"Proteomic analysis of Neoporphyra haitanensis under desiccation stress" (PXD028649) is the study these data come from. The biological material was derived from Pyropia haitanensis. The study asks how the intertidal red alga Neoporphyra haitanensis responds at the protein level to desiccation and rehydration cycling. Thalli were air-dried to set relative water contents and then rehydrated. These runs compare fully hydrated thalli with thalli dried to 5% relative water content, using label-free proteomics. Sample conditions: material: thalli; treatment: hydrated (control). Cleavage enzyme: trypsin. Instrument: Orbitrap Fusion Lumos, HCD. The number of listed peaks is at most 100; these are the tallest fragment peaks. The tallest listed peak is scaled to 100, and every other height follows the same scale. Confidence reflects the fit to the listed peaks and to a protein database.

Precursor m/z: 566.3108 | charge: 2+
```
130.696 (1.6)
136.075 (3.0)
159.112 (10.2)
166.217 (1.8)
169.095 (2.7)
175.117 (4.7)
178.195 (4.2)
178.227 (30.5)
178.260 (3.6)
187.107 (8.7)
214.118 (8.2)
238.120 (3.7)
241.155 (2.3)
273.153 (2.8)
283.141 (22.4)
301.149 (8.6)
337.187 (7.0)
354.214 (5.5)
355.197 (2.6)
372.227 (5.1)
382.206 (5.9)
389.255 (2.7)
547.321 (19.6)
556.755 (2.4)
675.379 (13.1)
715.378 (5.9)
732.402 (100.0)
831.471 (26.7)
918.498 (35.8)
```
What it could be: {"GGVSVGQGTLTR": "99%"}
Calculated mass: 1130.6044 Da | Bonds covered: 7 of 11 | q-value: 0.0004
Peak annotations: y1 = 175.117 | y3 = 389.255 | y5 = 547.321 | y6 = 675.379 | y7 = 732.402 | y8 = 831.471 | y9 = 918.498 | b3 = 214.118 | b4 = 301.149 | y3-NH3 = 372.227 | y7-NH3 = 715.378 | b4-H2O = 283.141 | b5-H2O = 382.206 | internal VS-CO = 159.112 | internal VS-H2O = 169.095 | internal VS = 187.107